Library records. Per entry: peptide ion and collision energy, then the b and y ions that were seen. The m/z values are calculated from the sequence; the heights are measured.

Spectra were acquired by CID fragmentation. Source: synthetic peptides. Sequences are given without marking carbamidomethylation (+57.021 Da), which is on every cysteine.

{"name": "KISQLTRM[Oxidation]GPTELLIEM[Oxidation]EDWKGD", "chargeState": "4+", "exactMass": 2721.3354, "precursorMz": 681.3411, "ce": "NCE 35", "productMz": [191.066, 229.142, 242.186, 253.124, 319.161, 325.520, 329.218, 336.208, 375.159, 410.561, 414.259, 448.676, 453.575, 457.277, 491.269, 505.241, 513.198, 516.287, 528.964, 566.659, 569.740, 570.361, 609.673, 615.337, 620.267, 626.282, 658.685, 671.409, 701.699, 718.334, 736.401, 740.041, 747.345, 749.310, 792.943, 797.869, 798.715, 827.510, 827.726, 844.766, 849.485, 863.773, 896.345, 914.006, 948.424, 974.545, 987.524, 1025.388, 1026.474, 1031.567, 1109.558, 1128.619, 1133.540, 1138.472, 1197.569, 1202.598, 1229.667, 1251.556, 1266.646, 1297.627, 1358.710, 1471.794], "intensity": [6, 6, 8, 3, 150, 6, 9, 5, 22, 13, 14, 67, 12, 19, 55, 121, 104, 16, 133, 140, 125, 27, 29, 253, 234, 59, 208, 56, 142, 44, 301, 166, 24, 126, 879, 34, 29, 90, 90, 806, 675, 1000, 125, 270, 32, 19, 89, 114, 71, 9, 194, 9, 6, 52, 1, 363, 1, 3, 4, 3, 1, 1], "annotation": ["y2", "b4²⁺", "b2", "y4²⁺", "y3", "b8³⁺", "b3", "b6²⁺", "y6²⁺", "b11³⁺", "b7²⁺", "y7²⁺", "b12³⁺", "b4", "b13³⁺", "y4", "y8²⁺", "b9²⁺", "b14³⁺", "b15³⁺", "y9²⁺", "b5", "b16³⁺", "b11²⁺", "y5", "y10²⁺", "b17³⁺", "b6", "b18³⁺", "y18³⁺", "b13²⁺", "b19³⁺", "y12²⁺", "y6", "b14²⁺", "y13²⁺", "y20³⁺", "b7", "y21³⁺", "b21³⁺", "b15²⁺", "b22³⁺", "y7", "b16²⁺", "y16²⁺", "b8", "b17²⁺", "y8", "y17²⁺", "b9", "b19²⁺", "b10", "y19²⁺", "y9", "y20²⁺", "b20²⁺", "b11", "y10", "b21²⁺", "y22²⁺", "b12", "b13"]}

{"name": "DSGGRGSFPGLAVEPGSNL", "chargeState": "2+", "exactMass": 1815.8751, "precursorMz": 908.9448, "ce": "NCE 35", "productMz": [260.088, 317.109, 333.177, 390.198, 431.196, 473.210, 487.251, 516.249, 530.232, 551.767, 601.302, 616.294, 617.264, 665.823, 714.349, 715.362, 742.860, 750.894, 764.332, 779.405, 786.376, 786.399, 807.915, 843.398, 851.431, 861.385, 899.483, 918.406, 956.505, 1031.490, 1053.557, 1102.528, 1200.626, 1201.596, 1287.658, 1330.639, 1344.679, 1427.691, 1484.713, 1500.781, 1571.745], "intensity": [1, 1, 3, 7, 2, 12, 786, 1, 6, 3, 2, 234, 95, 8, 8, 51, 3, 9, 565, 10, 203, 203, 43, 113, 21, 12, 46, 9, 6, 266, 559, 151, 56, 589, 9, 1000, 18, 2, 10, 1, 9], "annotation": ["b3", "b4", "y3", "y4", "b9²⁺", "b5", "y5", "b11²⁺", "b6", "b12²⁺", "b13²⁺", "y6", "b7", "b14²⁺", "b15²⁺", "y7", "b16²⁺", "y15²⁺", "b8", "y16²⁺", "b17²⁺", "y8", "y17²⁺", "b18²⁺", "y18²⁺", "b9", "y9", "b10", "y10", "b11", "y11", "b12", "y12", "b13", "y13", "b14", "y14", "b15", "b16", "y15", "b17"]}

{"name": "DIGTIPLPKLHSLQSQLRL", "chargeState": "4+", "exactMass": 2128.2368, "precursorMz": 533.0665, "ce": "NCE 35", "productMz": [201.147, 229.118, 265.176, 286.140, 288.203, 308.692, 361.209, 372.722, 387.187, 395.905, 398.903, 401.287, 429.264, 441.602, 468.282, 473.953, 500.271, 505.296, 511.647, 534.307, 541.309, 543.998, 576.993, 581.693, 597.851, 614.688, 634.383, 666.721, 672.077, 693.411, 710.408, 710.425, 744.436, 757.440, 766.967, 800.956, 807.461, 815.494, 857.520, 864.986, 872.036, 921.528, 935.556, 944.552, 951.070, 999.578, 1081.611], "intensity": [340, 184, 1, 8, 2, 1, 1, 6, 10, 1, 1, 5, 1, 2, 4, 5, 20, 8, 4, 1, 1, 42, 2, 90, 2, 1, 1000, 4, 3, 3, 16, 16, 12, 1, 4, 1, 3, 114, 1, 1, 1, 1, 1, 3, 1, 1, 1], "annotation": ["y3²⁺", "b2", "y4²⁺", "b3", "y2", "y5²⁺", "y9³⁺", "y6²⁺", "b4", "b11³⁺", "y10³⁺", "y3", "y7²⁺", "y11³⁺", "b9²⁺", "y12³⁺", "b5", "b14³⁺", "y13³⁺", "b15³⁺", "y9²⁺", "y14³⁺", "b16³⁺", "y15³⁺", "y10²⁺", "b17³⁺", "y17³⁺", "b18³⁺", "y18³⁺", "b13²⁺", "b7", "y12²⁺", "y6", "b14²⁺", "y13²⁺", "b15²⁺", "b8", "y14²⁺", "y7", "b16²⁺", "y15²⁺", "b17²⁺", "b9", "y8", "y17²⁺", "b18²⁺", "y9"]}